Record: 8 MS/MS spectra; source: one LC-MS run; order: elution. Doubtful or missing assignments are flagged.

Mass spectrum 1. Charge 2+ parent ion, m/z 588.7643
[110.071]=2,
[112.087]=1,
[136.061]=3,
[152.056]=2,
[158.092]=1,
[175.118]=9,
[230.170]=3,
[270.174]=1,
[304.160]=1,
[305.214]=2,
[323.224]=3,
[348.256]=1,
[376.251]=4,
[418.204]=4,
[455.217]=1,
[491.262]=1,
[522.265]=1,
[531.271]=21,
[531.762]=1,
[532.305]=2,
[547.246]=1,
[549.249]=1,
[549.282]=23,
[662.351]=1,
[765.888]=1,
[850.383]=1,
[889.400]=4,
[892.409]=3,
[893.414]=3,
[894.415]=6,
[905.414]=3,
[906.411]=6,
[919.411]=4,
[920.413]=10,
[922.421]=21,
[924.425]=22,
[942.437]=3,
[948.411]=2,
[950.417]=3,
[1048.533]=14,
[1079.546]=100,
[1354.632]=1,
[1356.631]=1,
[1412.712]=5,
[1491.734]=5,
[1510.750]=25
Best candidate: (+304.21)-ASS(+79.97)ENER
Confidence in the match: 45%
Not ruled out: (+304.21)-AS(+79.97)SENER (confidence 40%)
The doubt is over which residue is modified.
Protein: UV radiation resistance-associated protein (Uvrag, Q8K245)
Organism: Mus musculus
Observed mass: 1175.514 Da
Peak annotations (first sequence):
[110.071]=2 <unknown>,
[112.087]=1 <Imm-R-NH3>,
[136.061]=3 <unknown>,
[152.056]=2 <unknown>,
[158.092]=1 <y(1)-NH3>,
[175.118]=9 <y(1)>,
[230.170]=3 <unknown>,
[270.174]=1 <unknown>,
[304.160]=1 <y(2)>,
[305.214]=2 <tag ion>,
[323.224]=3 <unknown>,
[348.256]=1 <a(1)>,
[376.251]=4 <b(1)>,
[418.204]=4 <y(3)>,
[455.217]=1 <unknown>,
[491.262]=1 <unknown>,
[522.265]=1 <unknown>,
[531.271]=21 <unknown>,
[531.762]=1 <unknown>,
[532.305]=2 <b(3)-H3PO4>,
[547.246]=1 <y(4)>,
[549.249]=1 <unknown>,
[549.282]=23 <unknown>,
[662.351]=1 <unknown>,
[765.888]=1 <unknown>,
[850.383]=1 <unknown>,
[889.400]=4 <unknown>,
[892.409]=3 <unknown>,
[893.414]=3 <unknown>,
[894.415]=6 <unknown>,
[905.414]=3 <unknown>,
[906.411]=6 <unknown>,
[919.411]=4 <unknown>,
[920.413]=10 <unknown>,
[922.421]=21 <unknown>,
[924.425]=22 <unknown>,
[942.437]=3 <unknown>,
[948.411]=2 <unknown>,
[950.417]=3 <unknown>,
[1048.533]=14 <unknown>,
[1079.546]=100 <unknown>,
[1354.632]=1 <unknown>,
[1356.631]=1 <unknown>,
[1412.712]=5 <unknown>,
[1491.734]=5 <unknown>,
[1510.750]=25 <unknown>

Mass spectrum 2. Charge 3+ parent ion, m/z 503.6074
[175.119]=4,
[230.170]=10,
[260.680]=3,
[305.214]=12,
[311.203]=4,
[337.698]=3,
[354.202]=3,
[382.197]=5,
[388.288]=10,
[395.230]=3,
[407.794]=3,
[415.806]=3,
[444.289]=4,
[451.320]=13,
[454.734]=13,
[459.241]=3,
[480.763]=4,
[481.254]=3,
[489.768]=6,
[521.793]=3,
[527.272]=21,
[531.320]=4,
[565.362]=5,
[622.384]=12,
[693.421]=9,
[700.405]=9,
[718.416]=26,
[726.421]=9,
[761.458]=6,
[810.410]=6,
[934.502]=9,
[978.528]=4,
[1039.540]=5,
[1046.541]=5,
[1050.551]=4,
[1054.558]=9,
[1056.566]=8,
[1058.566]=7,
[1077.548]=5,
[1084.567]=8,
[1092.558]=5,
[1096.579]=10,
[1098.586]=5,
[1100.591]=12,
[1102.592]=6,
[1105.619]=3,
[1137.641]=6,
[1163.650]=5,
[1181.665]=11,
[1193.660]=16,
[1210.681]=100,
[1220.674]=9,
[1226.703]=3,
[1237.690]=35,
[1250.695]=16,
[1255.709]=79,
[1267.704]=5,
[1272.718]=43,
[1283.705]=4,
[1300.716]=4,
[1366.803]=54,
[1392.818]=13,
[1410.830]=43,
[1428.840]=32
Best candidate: (+304.21)-RSTS(+79.97)AGNK(+304.21)
Confidence in the match: 65%
Not ruled out: (+304.21)-RST(+79.97)SAGNK(+304.21) (confidence 20%)
The doubt is over which residue is modified.
Protein: Cytospin-A (Specc1l, Q2KN98)
Organism: Mus musculus
Observed mass: 1507.800 Da
Peak annotations (first sequence):
[175.119]=4 <unknown>,
[230.170]=10 <unknown>,
[260.680]=3 <unknown>,
[305.214]=12 <tag ion>,
[311.203]=4 <unknown>,
[337.698]=3 <unknown>,
[354.202]=3 <unknown>,
[382.197]=5 <unknown>,
[388.288]=10 <unknown>,
[395.230]=3 <b(5)-H3PO4 2+>,
[407.794]=3 <unknown>,
[415.806]=3 <unknown>,
[444.289]=4 <unknown>,
[451.320]=13 <y(1)>,
[454.734]=13 <unknown>,
[459.241]=3 <unknown>,
[480.763]=4 <b(7)-H3PO4 2+>,
[481.254]=3 <unknown>,
[489.768]=6 <unknown>,
[521.793]=3 <unknown>,
[527.272]=21 <unknown>,
[531.320]=4 <b(2)-NH3>,
[565.362]=5 <y(2)>,
[622.384]=12 <y(3)>,
[693.421]=9 <y(4)>,
[700.405]=9 <unknown>,
[718.416]=26 <b(4)-H3PO4>,
[726.421]=9 <unknown>,
[761.458]=6 <unknown>,
[810.410]=6 <unknown>,
[934.502]=9 <unknown>,
[978.528]=4 <unknown>,
[1039.540]=5 <unknown>,
[1046.541]=5 <unknown>,
[1050.551]=4 <unknown>,
[1054.558]=9 <unknown>,
[1056.566]=8 <unknown>,
[1058.566]=7 <unknown>,
[1077.548]=5 <unknown>,
[1084.567]=8 <unknown>,
[1092.558]=5 <unknown>,
[1096.579]=10 <unknown>,
[1098.586]=5 <unknown>,
[1100.591]=12 <unknown>,
[1102.592]=6 <unknown>,
[1105.619]=3 <unknown>,
[1137.641]=6 <unknown>,
[1163.650]=5 <unknown>,
[1181.665]=11 <unknown>,
[1193.660]=16 <unknown>,
[1210.681]=100 <unknown>,
[1220.674]=9 <unknown>,
[1226.703]=3 <unknown>,
[1237.690]=35 <unknown>,
[1250.695]=16 <unknown>,
[1255.709]=79 <unknown>,
[1267.704]=5 <unknown>,
[1272.718]=43 <unknown>,
[1283.705]=4 <unknown>,
[1300.716]=4 <unknown>,
[1366.803]=54 <unknown>,
[1392.818]=13 <unknown>,
[1410.830]=43 <unknown>,
[1428.840]=32 <unknown>

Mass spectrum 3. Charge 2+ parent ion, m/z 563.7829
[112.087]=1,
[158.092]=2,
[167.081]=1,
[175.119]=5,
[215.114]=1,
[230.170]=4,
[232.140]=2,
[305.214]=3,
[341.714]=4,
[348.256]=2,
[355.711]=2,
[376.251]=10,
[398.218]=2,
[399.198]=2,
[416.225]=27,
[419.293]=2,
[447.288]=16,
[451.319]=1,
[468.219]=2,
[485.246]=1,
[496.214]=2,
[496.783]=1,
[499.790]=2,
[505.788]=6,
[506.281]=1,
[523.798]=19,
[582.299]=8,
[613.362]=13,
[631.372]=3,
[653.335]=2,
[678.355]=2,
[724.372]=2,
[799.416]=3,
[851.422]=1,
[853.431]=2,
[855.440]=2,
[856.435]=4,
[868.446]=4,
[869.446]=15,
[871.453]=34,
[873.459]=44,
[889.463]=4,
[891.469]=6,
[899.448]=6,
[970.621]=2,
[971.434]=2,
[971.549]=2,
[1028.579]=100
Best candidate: (+304.21)-AAPS(+79.97)PSGR
Confidence in the match: 99%
Mods: a TMTpro tag on the N-terminus and phosphorylation on S4
Monoisotopic mass: 1125.5504 Da
Precursor error: +0.7 ppm
Share of listed intensity explained: 27%
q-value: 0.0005
Protein: Scavenger receptor class F member 2 (Scarf2, P59222)
Organism: Mus musculus
Observed mass: 1125.551 Da
Order not shown by the fragments: P3-S4, P5-S6
Peak annotations:
[112.087]=1 <Imm-R-NH3>,
[158.092]=2 <y(1)-NH3>,
[167.081]=1 <unknown>,
[175.119]=5 <y(1)>,
[215.114]=1 <y(2)-NH3>,
[230.170]=4 <unknown>,
[232.140]=2 <y(2)>,
[305.214]=3 <tag ion>,
[341.714]=4 <unknown>,
[348.256]=2 <a(1)>,
[355.711]=2 <unknown>,
[376.251]=10 <b(1)>,
[398.218]=2 <y(4)-H2O>,
[399.198]=2 <y(4)-NH3>,
[416.225]=27 <y(4)>,
[419.293]=2 <a(2)>,
[447.288]=16 <b(2)>,
[451.319]=1 <unknown>,
[468.219]=2 <unknown>,
[485.246]=1 <y(5)-H3PO4>,
[496.214]=2 <unknown>,
[496.783]=1 <unknown>,
[499.790]=2 <unknown>,
[505.788]=6 <unknown>,
[506.281]=1 <unknown>,
[523.798]=19 <unknown>,
[582.299]=8 <y(6)-H3PO4>,
[613.362]=13 <b(4)-H3PO4>,
[631.372]=3 <unknown>,
[653.335]=2 <y(7)-H3PO4>,
[678.355]=2 <unknown>,
[724.372]=2 <unknown>,
[799.416]=3 <unknown>,
[851.422]=1 <unknown>,
[853.431]=2 <unknown>,
[855.440]=2 <unknown>,
[856.435]=4 <unknown>,
[868.446]=4 <unknown>,
[869.446]=15 <unknown>,
[871.453]=34 <unknown>,
[873.459]=44 <unknown>,
[889.463]=4 <unknown>,
[891.469]=6 <unknown>,
[899.448]=6 <unknown>,
[970.621]=2 <unknown>,
[971.434]=2 <unknown>,
[971.549]=2 <unknown>,
[1028.579]=100 <unknown>

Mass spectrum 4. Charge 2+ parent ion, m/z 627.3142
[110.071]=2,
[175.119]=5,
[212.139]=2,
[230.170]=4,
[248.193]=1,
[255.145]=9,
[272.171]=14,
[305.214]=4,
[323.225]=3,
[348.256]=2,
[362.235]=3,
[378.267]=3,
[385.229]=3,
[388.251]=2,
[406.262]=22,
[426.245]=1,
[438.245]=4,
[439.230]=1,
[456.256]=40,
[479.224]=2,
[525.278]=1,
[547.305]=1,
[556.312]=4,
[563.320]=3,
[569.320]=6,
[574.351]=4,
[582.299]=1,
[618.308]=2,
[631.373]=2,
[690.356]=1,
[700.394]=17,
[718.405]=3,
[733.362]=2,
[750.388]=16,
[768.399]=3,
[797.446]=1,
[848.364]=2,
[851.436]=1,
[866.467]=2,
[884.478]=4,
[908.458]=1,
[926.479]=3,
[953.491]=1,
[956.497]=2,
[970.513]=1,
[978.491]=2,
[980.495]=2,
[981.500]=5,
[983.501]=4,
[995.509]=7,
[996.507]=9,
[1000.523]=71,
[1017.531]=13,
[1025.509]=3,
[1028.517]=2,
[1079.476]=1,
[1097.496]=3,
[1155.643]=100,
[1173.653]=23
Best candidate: (+304.21)-TPAGS(+79.97)PSPR
Confidence in the match: 98%
Mods: a TMTpro tag on the N-terminus and phosphorylation on S5
Monoisotopic mass: 1252.6138 Da
Precursor error: +0.1 ppm
Share of listed intensity explained: 33%
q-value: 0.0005
Protein: Ubiquitin carboxyl-terminal hydrolase 36 (Usp36, B1AQJ2)
Organism: Mus musculus
Observed mass: 1252.614 Da
Order not shown by the fragments: P2-A3, P6-S7
Peak annotations:
[110.071]=2 <unknown>,
[175.119]=5 <y(1)>,
[212.139]=2 <unknown>,
[230.170]=4 <unknown>,
[248.193]=1 <unknown>,
[255.145]=9 <y(2)-NH3>,
[272.171]=14 <y(2)>,
[305.214]=4 <tag ion>,
[323.225]=3 <unknown>,
[348.256]=2 <unknown>,
[362.235]=3 <unknown>,
[378.267]=3 <a(1)>,
[385.229]=3 <unknown>,
[388.251]=2 <unknown>,
[406.262]=22 <b(1)>,
[426.245]=1 <unknown>,
[438.245]=4 <y(4)-H2O>,
[439.230]=1 <y(4)-NH3>,
[456.256]=40 <y(4)>,
[479.224]=2 <unknown>,
[525.278]=1 <y(5)-H3PO4>,
[547.305]=1 <unknown>,
[556.312]=4 <unknown>,
[563.320]=3 <unknown>,
[569.320]=6 <unknown>,
[574.351]=4 <b(3)>,
[582.299]=1 <y(6)-H3PO4>,
[618.308]=2 <prec-H2O 2+>,
[631.373]=2 <b(4)>,
[690.356]=1 <unknown>,
[700.394]=17 <b(5)-H3PO4>,
[718.405]=3 <unknown>,
[733.362]=2 <unknown>,
[750.388]=16 <y(8)-H3PO4>,
[768.399]=3 <unknown>,
[797.446]=1 <b(6)-H3PO4>,
[848.364]=2 <y(8)>,
[851.436]=1 <unknown>,
[866.467]=2 <unknown>,
[884.478]=4 <b(7)-H3PO4>,
[908.458]=1 <unknown>,
[926.479]=3 <unknown>,
[953.491]=1 <unknown>,
[956.497]=2 <unknown>,
[970.513]=1 <unknown>,
[978.491]=2 <unknown>,
[980.495]=2 <unknown>,
[981.500]=5 <unknown>,
[983.501]=4 <unknown>,
[995.509]=7 <unknown>,
[996.507]=9 <unknown>,
[1000.523]=71 <unknown>,
[1017.531]=13 <unknown>,
[1025.509]=3 <unknown>,
[1028.517]=2 <unknown>,
[1079.476]=1 <unknown>,
[1097.496]=3 <unknown>,
[1155.643]=100 <unknown>,
[1173.653]=23 <unknown>

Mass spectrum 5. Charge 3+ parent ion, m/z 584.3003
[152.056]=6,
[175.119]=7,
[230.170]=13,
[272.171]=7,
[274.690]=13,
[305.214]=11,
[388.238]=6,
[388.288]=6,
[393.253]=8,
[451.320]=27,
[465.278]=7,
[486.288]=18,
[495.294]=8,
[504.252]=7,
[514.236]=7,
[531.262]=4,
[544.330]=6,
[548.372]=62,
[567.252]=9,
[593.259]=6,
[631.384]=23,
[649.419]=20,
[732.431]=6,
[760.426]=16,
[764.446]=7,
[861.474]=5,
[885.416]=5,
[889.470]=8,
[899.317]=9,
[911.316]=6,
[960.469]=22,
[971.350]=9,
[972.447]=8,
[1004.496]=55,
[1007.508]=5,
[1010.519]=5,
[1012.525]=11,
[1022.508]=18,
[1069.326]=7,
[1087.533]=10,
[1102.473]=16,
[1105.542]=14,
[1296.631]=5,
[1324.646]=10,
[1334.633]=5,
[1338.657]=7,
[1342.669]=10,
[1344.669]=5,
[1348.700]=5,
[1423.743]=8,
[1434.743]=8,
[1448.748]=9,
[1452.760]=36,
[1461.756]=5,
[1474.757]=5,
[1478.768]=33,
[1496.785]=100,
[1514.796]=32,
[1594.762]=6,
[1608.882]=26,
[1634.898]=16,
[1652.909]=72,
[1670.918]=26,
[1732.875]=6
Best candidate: (+304.21)-RTS(+79.97)EEDTPK(+304.21)
Confidence in the match: 70%
Not ruled out: (+304.21)-RT(+79.97)SEEDTPK(+304.21) (confidence 30%)
The doubt is over which residue is modified.
Protein: Inhibitor of growth protein 5 (Ing5, Q9D8Y8)
Organism: Mus musculus
Observed mass: 1749.879 Da
Peak annotations (first sequence):
[152.056]=6 <unknown>,
[175.119]=7 <unknown>,
[230.170]=13 <unknown>,
[272.171]=7 <unknown>,
[274.690]=13 <y(2) 2+>,
[305.214]=11 <tag ion>,
[388.238]=6 <unknown>,
[388.288]=6 <unknown>,
[393.253]=8 <unknown>,
[451.320]=27 <y(1)>,
[465.278]=7 <unknown>,
[486.288]=18 <unknown>,
[495.294]=8 <unknown>,
[504.252]=7 <unknown>,
[514.236]=7 <unknown>,
[531.262]=4 <unknown>,
[544.330]=6 <unknown>,
[548.372]=62 <y(2)>,
[567.252]=9 <unknown>,
[593.259]=6 <b(7)-H2O 2+>,
[631.384]=23 <b(3)-H3PO4>,
[649.419]=20 <y(3)>,
[732.431]=6 <unknown>,
[760.426]=16 <b(4)-H3PO4>,
[764.446]=7 <y(4)>,
[861.474]=5 <unknown>,
[885.416]=5 <unknown>,
[889.470]=8 <b(5)-H3PO4>,
[899.317]=9 <unknown>,
[911.316]=6 <unknown>,
[960.469]=22 <unknown>,
[971.350]=9 <unknown>,
[972.447]=8 <unknown>,
[1004.496]=55 <b(6)-H3PO4>,
[1007.508]=5 <unknown>,
[1010.519]=5 <unknown>,
[1012.525]=11 <unknown>,
[1022.508]=18 <unknown>,
[1069.326]=7 <unknown>,
[1087.533]=10 <unknown>,
[1102.473]=16 <b(6)>,
[1105.542]=14 <b(7)-H3PO4>,
[1296.631]=5 <unknown>,
[1324.646]=10 <unknown>,
[1334.633]=5 <unknown>,
[1338.657]=7 <unknown>,
[1342.669]=10 <unknown>,
[1344.669]=5 <unknown>,
[1348.700]=5 <unknown>,
[1423.743]=8 <unknown>,
[1434.743]=8 <unknown>,
[1448.748]=9 <unknown>,
[1452.760]=36 <unknown>,
[1461.756]=5 <unknown>,
[1474.757]=5 <unknown>,
[1478.768]=33 <unknown>,
[1496.785]=100 <unknown>,
[1514.796]=32 <unknown>,
[1594.762]=6 <unknown>,
[1608.882]=26 <unknown>,
[1634.898]=16 <unknown>,
[1652.909]=72 <unknown>,
[1670.918]=26 <unknown>,
[1732.875]=6 <unknown>

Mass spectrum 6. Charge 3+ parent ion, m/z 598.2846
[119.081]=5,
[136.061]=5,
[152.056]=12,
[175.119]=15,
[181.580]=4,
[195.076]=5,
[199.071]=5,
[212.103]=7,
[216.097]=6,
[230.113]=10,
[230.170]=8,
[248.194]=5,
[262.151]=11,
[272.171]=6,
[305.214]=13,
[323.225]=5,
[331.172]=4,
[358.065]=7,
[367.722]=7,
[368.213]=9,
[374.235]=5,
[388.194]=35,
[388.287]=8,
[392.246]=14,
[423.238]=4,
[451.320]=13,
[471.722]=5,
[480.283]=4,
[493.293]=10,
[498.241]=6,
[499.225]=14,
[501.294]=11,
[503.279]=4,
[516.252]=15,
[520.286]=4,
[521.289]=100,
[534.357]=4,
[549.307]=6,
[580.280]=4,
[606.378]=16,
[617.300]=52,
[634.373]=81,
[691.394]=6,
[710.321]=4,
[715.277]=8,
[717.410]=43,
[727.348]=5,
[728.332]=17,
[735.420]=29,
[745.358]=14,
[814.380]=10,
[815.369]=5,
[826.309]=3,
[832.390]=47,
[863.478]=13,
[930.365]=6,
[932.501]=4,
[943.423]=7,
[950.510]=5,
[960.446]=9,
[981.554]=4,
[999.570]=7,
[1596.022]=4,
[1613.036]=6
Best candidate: (+304.21)-SELTQSQTQGS(+79.97)SR
Confidence in the match: 90%
Not ruled out: (+304.21)-SELTQSQTQGSS(+79.97)R (confidence 5%)
The doubt is over which residue is modified.
Mods: a TMTpro tag on the N-terminus and phosphorylation on S11
Monoisotopic mass: 1791.8325 Da
Precursor error: -0.3 ppm
Share of listed intensity explained: 70%
Protein: Thyroid hormone receptor interactor 11 (Trip11, B2RY51)
Organism: Mus musculus
Observed mass: 1791.832 Da
Order not shown by the fragments: T8-S11
Peak annotations (first sequence):
[119.081]=5 <unknown>,
[136.061]=5 <unknown>,
[152.056]=12 <unknown>,
[175.119]=15 <y(1)>,
[181.580]=4 <unknown>,
[195.076]=5 <unknown>,
[199.071]=5 <unknown>,
[212.103]=7 <internal TQ-H2O>,
[216.097]=6 <internal QS>,
[230.113]=10 <internal TQ>,
[230.170]=8 <unknown>,
[248.194]=5 <unknown>,
[262.151]=11 <y(2)>,
[272.171]=6 <unknown>,
[305.214]=13 <tag ion>,
[323.225]=5 <unknown>,
[331.172]=4 <y(3)-H3PO4>,
[358.065]=7 <unknown>,
[367.722]=7 <unknown>,
[368.213]=9 <unknown>,
[374.235]=5 <unknown>,
[388.194]=35 <y(4)-H3PO4>,
[388.287]=8 <unknown>,
[392.246]=14 <b(1)>,
[423.238]=4 <unknown>,
[451.320]=13 <unknown>,
[471.722]=5 <unknown>,
[480.283]=4 <unknown>,
[493.293]=10 <a(2)>,
[498.241]=6 <unknown>,
[499.225]=14 <unknown>,
[501.294]=11 <unknown>,
[503.279]=4 <b(2)-H2O>,
[516.252]=15 <y(5)-H3PO4>,
[520.286]=4 <unknown>,
[521.289]=100 <b(2)>,
[534.357]=4 <unknown>,
[549.307]=6 <unknown>,
[580.280]=4 <unknown>,
[606.378]=16 <a(3)>,
[617.300]=52 <y(6)-H3PO4>,
[634.373]=81 <b(3)>,
[691.394]=6 <unknown>,
[710.321]=4 <unknown>,
[715.277]=8 <y(6)>,
[717.410]=43 <b(4)-H2O>,
[727.348]=5 <unknown>,
[728.332]=17 <unknown>,
[735.420]=29 <b(4)>,
[745.358]=14 <y(7)-H3PO4>,
[814.380]=10 <unknown>,
[815.369]=5 <unknown>,
[826.309]=3 <y(7)-NH3>,
[832.390]=47 <y(8)-H3PO4>,
[863.478]=13 <b(5)>,
[930.365]=6 <y(8)>,
[932.501]=4 <b(6)-H2O>,
[943.423]=7 <unknown>,
[950.510]=5 <b(6)>,
[960.446]=9 <y(9)-H3PO4>,
[981.554]=4 <unknown>,
[999.570]=7 <unknown>,
[1596.022]=4 <unknown>,
[1613.036]=6 <unknown>

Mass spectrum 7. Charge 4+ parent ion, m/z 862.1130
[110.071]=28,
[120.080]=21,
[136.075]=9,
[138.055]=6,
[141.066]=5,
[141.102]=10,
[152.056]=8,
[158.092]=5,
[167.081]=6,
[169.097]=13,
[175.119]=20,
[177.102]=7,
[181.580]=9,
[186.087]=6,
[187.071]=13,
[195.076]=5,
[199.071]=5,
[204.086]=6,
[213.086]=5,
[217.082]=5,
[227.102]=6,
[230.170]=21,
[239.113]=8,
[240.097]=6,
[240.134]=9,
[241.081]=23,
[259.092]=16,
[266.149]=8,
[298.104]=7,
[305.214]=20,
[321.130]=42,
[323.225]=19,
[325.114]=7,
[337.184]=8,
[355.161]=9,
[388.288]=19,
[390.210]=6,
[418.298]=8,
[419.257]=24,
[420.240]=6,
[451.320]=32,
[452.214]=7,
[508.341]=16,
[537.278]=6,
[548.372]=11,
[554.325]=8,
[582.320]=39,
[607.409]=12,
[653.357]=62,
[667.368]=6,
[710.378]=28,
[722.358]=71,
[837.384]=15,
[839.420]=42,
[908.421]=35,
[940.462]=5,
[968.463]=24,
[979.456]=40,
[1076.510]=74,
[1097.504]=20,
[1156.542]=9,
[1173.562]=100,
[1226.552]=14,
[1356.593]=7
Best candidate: (+304.21)-NYAGEEEEEGS(+79.97)GSSEGFEPPAADGQFSGAR
Confidence in the match: 35%
Not ruled out: (+304.21)-NYAGEEEEEGSGSS(+79.97)EGFEPPAADGQFSGAR (confidence 30%); (+304.21)-NYAGEEEEEGSGS(+79.97)SEGFEPPAADGQFSGAR (confidence 30%)
The doubt is over which residue is modified.
Protein: Y-box-binding protein 3 (Ybx3, Q9JKB3)
Organism: Mus musculus
Observed mass: 3444.423 Da
Peak annotations (first sequence):
[110.071]=28 <unknown>,
[120.080]=21 <Imm-F>,
[136.075]=9 <Imm-Y>,
[138.055]=6 <unknown>,
[141.066]=5 <unknown>,
[141.102]=10 <internal PA-CO>,
[152.056]=8 <unknown>,
[158.092]=5 <y(1)-NH3>,
[167.081]=6 <unknown>,
[169.097]=13 <internal PA>,
[175.119]=20 <y(1)>,
[177.102]=7 <unknown>,
[181.580]=9 <unknown>,
[186.087]=6 <internal GQ>,
[187.071]=13 <internal GE>,
[195.076]=5 <unknown>,
[199.071]=5 <internal SE-H2O>,
[204.086]=6 <unknown>,
[213.086]=5 <unknown>,
[217.082]=5 <internal SE>,
[227.102]=6 <internal EP>,
[230.170]=21 <unknown>,
[239.113]=8 <unknown>,
[240.097]=6 <unknown>,
[240.134]=9 <internal PAA>,
[241.081]=23 <internal EE-H2O>,
[259.092]=16 <internal EE>,
[266.149]=8 <internal PPA>,
[298.104]=7 <unknown>,
[305.214]=20 <tag ion>,
[321.130]=42 <unknown>,
[323.225]=19 <unknown>,
[325.114]=7 <unknown>,
[337.184]=8 <internal PPAA>,
[355.161]=9 <internal PAAD>,
[388.288]=19 <unknown>,
[390.210]=6 <y(4)>,
[418.298]=8 <unknown>,
[419.257]=24 <b(1)>,
[420.240]=6 <unknown>,
[451.320]=32 <unknown>,
[452.214]=7 <internal PPAAD>,
[508.341]=16 <unknown>,
[537.278]=6 <y(5)>,
[548.372]=11 <unknown>,
[554.325]=8 <a(2)>,
[582.320]=39 <b(2)>,
[607.409]=12 <unknown>,
[653.357]=62 <b(3)>,
[667.368]=6 <unknown>,
[710.378]=28 <b(4)>,
[722.358]=71 <y(7)>,
[837.384]=15 <y(8)>,
[839.420]=42 <b(5)>,
[908.421]=35 <y(9)>,
[940.462]=5 <a(6)>,
[968.463]=24 <b(6)>,
[979.456]=40 <y(10)>,
[1076.510]=74 <y(11)>,
[1097.504]=20 <b(7)>,
[1156.542]=9 <y(12)-NH3>,
[1173.562]=100 <y(12)>,
[1226.552]=14 <b(8)>,
[1356.593]=7 <unknown>

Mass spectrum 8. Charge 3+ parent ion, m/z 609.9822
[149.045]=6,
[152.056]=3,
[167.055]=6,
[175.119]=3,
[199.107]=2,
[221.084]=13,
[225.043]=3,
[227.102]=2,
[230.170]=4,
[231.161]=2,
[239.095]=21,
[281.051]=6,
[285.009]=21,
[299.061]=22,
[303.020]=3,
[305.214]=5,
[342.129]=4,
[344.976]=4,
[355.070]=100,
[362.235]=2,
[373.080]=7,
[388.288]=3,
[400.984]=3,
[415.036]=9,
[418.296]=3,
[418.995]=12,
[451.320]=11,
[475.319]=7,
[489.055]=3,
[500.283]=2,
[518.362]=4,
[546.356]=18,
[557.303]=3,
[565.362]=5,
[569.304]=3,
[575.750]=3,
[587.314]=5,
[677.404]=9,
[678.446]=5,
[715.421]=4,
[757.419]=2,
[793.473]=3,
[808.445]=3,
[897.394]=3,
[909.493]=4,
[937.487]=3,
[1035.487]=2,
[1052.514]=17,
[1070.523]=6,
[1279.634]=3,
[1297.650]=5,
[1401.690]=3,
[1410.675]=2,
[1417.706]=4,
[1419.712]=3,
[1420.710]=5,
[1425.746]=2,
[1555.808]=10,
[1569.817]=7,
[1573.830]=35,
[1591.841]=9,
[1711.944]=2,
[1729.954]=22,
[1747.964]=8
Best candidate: (+304.21)-RFS(+79.97)MEDLNK(+304.21)
Confidence in the match: 90%
Mods: a TMTpro tag on the N-terminus, phosphorylation on S3 and a TMTpro tag on K9
Monoisotopic mass: 1826.9247 Da
Precursor error: +0.0 ppm
Share of listed intensity explained: 13%
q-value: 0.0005
Protein: Cyclin-dependent kinase 18 (Cdk18, Q04899)
Organism: Mus musculus
Observed mass: 1826.925 Da
Order not shown by the fragments: F2-E5
Peak annotations:
[149.045]=6 <unknown>,
[152.056]=3 <unknown>,
[167.055]=6 <unknown>,
[175.119]=3 <unknown>,
[199.107]=2 <unknown>,
[221.084]=13 <unknown>,
[225.043]=3 <unknown>,
[227.102]=2 <unknown>,
[230.170]=4 <unknown>,
[231.161]=2 <b(1) 2+>,
[239.095]=21 <unknown>,
[281.051]=6 <unknown>,
[285.009]=21 <unknown>,
[299.061]=22 <unknown>,
[303.020]=3 <unknown>,
[305.214]=5 <tag ion>,
[342.129]=4 <unknown>,
[344.976]=4 <unknown>,
[355.070]=100 <unknown>,
[362.235]=2 <unknown>,
[373.080]=7 <unknown>,
[388.288]=3 <unknown>,
[400.984]=3 <unknown>,
[415.036]=9 <unknown>,
[418.296]=3 <unknown>,
[418.995]=12 <unknown>,
[451.320]=11 <y(1)>,
[475.319]=7 <unknown>,
[489.055]=3 <unknown>,
[500.283]=2 <unknown>,
[518.362]=4 <unknown>,
[546.356]=18 <unknown>,
[557.303]=3 <unknown>,
[565.362]=5 <y(2)>,
[569.304]=3 <unknown>,
[575.750]=3 <b(6) 2+>,
[587.314]=5 <unknown>,
[677.404]=9 <b(3)-H3PO4>,
[678.446]=5 <y(3)>,
[715.421]=4 <unknown>,
[757.419]=2 <unknown>,
[793.473]=3 <y(4)>,
[808.445]=3 <b(4)-H3PO4>,
[897.394]=3 <unknown>,
[909.493]=4 <unknown>,
[937.487]=3 <b(5)-H3PO4>,
[1035.487]=2 <unknown>,
[1052.514]=17 <b(6)-H3PO4>,
[1070.523]=6 <unknown>,
[1279.634]=3 <b(8)-H3PO4>,
[1297.650]=5 <unknown>,
[1401.690]=3 <unknown>,
[1410.675]=2 <unknown>,
[1417.706]=4 <unknown>,
[1419.712]=3 <unknown>,
[1420.710]=5 <unknown>,
[1425.746]=2 <unknown>,
[1555.808]=10 <unknown>,
[1569.817]=7 <unknown>,
[1573.830]=35 <unknown>,
[1591.841]=9 <unknown>,
[1711.944]=2 <unknown>,
[1729.954]=22 <unknown>,
[1747.964]=8 <unknown>

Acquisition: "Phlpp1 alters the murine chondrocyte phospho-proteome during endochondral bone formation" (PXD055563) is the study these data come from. The sample under study is from Mus musculus. Experimental condition: material: chondrocytes; extract: phosphopeptide enriched (Fe-NTA); fraction: 12. Digested with trypsin. The experiment used Orbitrap Fusion Lumos as its mass spectrometer.